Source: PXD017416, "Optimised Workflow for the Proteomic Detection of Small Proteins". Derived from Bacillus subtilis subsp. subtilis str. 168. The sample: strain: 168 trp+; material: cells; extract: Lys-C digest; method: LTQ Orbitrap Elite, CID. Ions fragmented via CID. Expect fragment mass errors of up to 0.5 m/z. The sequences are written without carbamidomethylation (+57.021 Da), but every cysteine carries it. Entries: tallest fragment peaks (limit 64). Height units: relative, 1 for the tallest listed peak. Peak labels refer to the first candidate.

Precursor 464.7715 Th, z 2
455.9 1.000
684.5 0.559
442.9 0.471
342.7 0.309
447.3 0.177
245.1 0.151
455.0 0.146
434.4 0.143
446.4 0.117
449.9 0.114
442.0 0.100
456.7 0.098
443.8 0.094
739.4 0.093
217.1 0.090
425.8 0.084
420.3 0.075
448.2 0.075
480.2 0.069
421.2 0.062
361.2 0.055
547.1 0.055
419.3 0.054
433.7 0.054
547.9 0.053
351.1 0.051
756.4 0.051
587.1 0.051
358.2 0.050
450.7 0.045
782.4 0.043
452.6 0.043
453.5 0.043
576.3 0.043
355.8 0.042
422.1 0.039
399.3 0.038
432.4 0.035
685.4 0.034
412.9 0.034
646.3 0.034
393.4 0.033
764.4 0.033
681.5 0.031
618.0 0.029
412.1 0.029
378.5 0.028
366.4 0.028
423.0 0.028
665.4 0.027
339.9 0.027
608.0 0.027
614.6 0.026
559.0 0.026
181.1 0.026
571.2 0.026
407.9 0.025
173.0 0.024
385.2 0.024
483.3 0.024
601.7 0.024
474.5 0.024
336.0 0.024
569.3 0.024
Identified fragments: 361.2 (y3 +LTK), 684.5 (y6 +PII), 342.7 (y6++), 245.1 (b2 +DE), 455.0 (b4 +PI), 782.4 (b7 +ILT), 764.4 (b7-H2O), 217.1 (a2), 455.9 (prec-H2O++), 685.4 (y6 M+1)
Call: DEPIILTK
Posterior probability: 0.99
Lower-ranked matches: nothing close
Mods: none; Calculated mass: 927.5277 Da; Intensity explained: 43%; Bonds covered: 4 of 7; Protein: Methionine aminopeptidase 2 (mapB, O34484); Position in protein: 241-248; Species: Bacillus subtilis; Neutral mass: 927.528 Da; Order not fixed by the main ion series: D1-E2, P3-I4, L6-T7